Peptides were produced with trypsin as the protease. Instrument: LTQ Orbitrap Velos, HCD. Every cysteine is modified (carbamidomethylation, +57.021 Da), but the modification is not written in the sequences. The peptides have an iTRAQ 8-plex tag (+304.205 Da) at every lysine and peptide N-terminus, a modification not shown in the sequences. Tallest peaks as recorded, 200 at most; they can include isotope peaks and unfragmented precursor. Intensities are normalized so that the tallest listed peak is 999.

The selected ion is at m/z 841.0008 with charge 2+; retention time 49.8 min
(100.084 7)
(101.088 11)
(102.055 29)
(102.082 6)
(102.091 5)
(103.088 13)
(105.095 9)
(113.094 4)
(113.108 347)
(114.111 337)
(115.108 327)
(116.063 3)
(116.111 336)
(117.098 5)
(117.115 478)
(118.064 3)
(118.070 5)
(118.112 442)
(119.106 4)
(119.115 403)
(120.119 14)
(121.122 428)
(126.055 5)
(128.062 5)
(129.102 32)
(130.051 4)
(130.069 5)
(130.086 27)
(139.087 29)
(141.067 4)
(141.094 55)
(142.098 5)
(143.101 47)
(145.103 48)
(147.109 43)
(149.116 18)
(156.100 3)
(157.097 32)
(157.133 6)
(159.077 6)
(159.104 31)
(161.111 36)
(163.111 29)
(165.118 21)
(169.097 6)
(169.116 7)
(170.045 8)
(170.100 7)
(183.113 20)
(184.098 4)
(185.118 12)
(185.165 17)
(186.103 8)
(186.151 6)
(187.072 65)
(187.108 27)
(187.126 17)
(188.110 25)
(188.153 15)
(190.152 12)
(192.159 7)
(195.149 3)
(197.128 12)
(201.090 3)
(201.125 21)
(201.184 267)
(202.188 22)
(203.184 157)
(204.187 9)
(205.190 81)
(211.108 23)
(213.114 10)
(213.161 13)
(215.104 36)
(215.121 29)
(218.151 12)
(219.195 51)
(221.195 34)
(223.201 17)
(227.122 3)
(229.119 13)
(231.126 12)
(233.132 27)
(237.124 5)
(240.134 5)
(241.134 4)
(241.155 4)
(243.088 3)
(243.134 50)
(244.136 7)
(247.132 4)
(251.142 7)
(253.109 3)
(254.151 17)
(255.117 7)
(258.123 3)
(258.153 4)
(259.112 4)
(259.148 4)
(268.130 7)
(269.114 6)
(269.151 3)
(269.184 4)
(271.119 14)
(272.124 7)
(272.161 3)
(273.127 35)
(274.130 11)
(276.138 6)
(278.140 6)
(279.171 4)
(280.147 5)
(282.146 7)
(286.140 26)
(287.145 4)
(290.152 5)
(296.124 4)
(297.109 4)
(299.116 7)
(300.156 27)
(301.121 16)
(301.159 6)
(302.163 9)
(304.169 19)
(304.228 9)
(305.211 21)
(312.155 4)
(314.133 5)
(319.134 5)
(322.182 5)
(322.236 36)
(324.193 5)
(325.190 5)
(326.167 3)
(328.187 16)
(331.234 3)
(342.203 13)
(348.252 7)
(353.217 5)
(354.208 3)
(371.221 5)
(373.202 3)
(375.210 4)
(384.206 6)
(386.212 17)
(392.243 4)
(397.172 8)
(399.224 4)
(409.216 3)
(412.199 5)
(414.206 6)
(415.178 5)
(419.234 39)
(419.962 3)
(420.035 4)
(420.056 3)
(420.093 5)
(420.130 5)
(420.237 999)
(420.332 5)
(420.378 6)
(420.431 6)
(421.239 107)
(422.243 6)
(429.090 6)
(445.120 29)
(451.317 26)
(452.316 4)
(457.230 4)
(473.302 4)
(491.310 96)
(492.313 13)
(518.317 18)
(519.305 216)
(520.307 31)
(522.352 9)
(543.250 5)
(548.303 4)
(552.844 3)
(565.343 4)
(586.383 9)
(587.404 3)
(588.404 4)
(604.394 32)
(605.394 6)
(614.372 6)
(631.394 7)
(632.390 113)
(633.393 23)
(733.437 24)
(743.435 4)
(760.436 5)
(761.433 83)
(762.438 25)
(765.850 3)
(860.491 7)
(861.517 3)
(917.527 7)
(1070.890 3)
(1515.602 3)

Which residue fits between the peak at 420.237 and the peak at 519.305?
Gap: 99.068 | Match: valine (V) | Residue mass: 99.068

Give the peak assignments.
b1 (420.237); tag reporter (117.115); tag reporter (118.112); tag reporter (121.122); tag reporter (119.115); tag reporter (113.108); tag reporter (114.111); tag reporter (116.111); tag reporter (115.108); b2 (519.305); b3 (632.390); a2 (491.310); b4 (761.433); int(GE) (187.072); int(LE) (243.134); int(VG-CO) (129.102); a3 (604.394); int(VG) (157.097); b2+i (520.307); imm(E) (102.055); int(GEL) (300.156); int(EVG) (286.140); y1 (451.317); b4+i (762.438); a4 (733.437); b3+i (633.393); int(EV-H2O) (211.108); int(EV-CO) (201.125); intact tag (305.211); int(VL-CO) (185.165); tag reporter (120.119); int(EV) (229.119); int(VL) (213.161); a2+i (492.313); int(VLE) (342.203); y2 (522.352); b6 (917.527); int(LE)+i (244.136); int(GEL-H2O) (282.146); int(EVG-H2O) (268.130); int(GE-CO) (159.077); int(GEL)+i (301.159); a3+i (605.394); int(EVGE) (415.178); int(VLE-H2O) (324.193); int(LEVG) (399.224); y1+i (452.316); int(EVG)+i (287.145); tag reporter (119.106); a1 (392.243)

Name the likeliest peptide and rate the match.
DVLEVGELAK
P(correct): 99%

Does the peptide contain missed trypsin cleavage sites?
None.

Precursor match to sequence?
Expected m/z 841.0032; deviation -2.9 ppm.